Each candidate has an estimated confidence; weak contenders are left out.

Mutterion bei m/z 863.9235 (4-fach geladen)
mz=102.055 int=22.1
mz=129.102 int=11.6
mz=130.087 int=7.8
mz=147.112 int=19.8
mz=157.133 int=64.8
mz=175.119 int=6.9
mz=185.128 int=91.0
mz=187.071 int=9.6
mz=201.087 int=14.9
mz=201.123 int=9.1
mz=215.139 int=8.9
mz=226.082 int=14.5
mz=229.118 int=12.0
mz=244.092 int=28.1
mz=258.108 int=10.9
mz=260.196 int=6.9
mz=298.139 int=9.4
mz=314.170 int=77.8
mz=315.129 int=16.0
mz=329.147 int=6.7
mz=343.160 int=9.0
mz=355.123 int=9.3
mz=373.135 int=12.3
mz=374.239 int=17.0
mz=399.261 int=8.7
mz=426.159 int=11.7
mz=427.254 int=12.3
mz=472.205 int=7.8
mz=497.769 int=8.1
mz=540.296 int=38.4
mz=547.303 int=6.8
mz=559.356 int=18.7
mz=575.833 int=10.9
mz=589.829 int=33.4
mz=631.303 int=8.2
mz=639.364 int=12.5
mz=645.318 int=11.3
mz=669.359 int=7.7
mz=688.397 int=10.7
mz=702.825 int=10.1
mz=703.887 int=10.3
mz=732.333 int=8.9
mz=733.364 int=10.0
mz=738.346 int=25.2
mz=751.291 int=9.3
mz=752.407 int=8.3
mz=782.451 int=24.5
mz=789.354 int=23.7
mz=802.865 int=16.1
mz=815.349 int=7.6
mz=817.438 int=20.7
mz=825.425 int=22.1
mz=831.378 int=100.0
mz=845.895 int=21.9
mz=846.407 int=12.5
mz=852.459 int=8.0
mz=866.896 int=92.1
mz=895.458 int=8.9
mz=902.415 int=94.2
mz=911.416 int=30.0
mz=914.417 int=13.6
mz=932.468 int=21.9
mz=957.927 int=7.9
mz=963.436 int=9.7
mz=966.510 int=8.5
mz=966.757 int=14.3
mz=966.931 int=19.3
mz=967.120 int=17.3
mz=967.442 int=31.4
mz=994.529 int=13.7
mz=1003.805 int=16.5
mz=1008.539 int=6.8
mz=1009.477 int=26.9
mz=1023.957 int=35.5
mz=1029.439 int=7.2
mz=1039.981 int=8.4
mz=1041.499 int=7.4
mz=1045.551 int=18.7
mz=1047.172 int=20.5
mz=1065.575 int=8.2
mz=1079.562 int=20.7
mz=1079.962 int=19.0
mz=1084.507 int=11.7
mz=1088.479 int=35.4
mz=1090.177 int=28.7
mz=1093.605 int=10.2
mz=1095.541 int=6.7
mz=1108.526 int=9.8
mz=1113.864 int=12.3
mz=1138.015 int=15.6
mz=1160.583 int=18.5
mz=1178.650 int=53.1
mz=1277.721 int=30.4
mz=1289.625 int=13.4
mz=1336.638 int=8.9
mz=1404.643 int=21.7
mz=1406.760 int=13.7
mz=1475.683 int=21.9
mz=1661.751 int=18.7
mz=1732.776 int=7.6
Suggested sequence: LAEIQARPEAVVENEAAGEADEDLDEEGKNIK (confidence 99%)
Modifications: none
Elemental formula: C144H234N40O58
Cleavages seen: 27 of 31
Species: Marchantia polymorpha
Neutral mass: 3451.665 Da
Order not shown by the fragments: Q5-R7, P8-E9, G28-K29
Peak labels: y1 147.112, y2 260.196, y3 374.239, y5 559.356, y6 688.397, y7 817.438, y8 932.468, y9 1045.551, y10 1160.583, y11 1289.625, y11^2 645.318, y12 1404.643, y12^2 702.825, y13 1475.683, y13^2 738.346, y14^2 802.865, y15 1661.751, y15^2 831.378, y16 1732.776, y16^2 866.896, y17^2 902.415, y18^2 966.931, y19^2 1023.957, y20^2 1088.479, y21^2 1138.015, y28^3 1009.477, y29^3 1047.172, y30^3 1090.177, y31^3 1113.864, b2 185.128, b3 314.170, b4 427.254, b7 782.451, b9 1008.539, b10^2 540.296, b11 1178.650, b11^2 589.829, b12 1277.721, b12^2 639.364, b13 1406.760, b13^2 703.887, b15^2 825.425, y1-18 129.102, y1-17 130.087, y18-18^2 957.927, y20-17^2 1079.962, a2 157.133, a4 399.261, int GE 187.071, int AE 201.087, int VE-28 201.123, int EN-18 226.082, int VE 229.118, int EN 244.092, int AGE 258.108, int PEA 298.139, int NEA 315.129, int EAAG 329.147, int VEN 343.160, int ENE-18 355.123, int ENE 373.135, int VENE 472.205, immonium E 102.055

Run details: Sample species: Marchantia polymorpha. Protein cleavage by trypsin. Instrument used: Q Exactive Plus. Fragmentation used: HCD.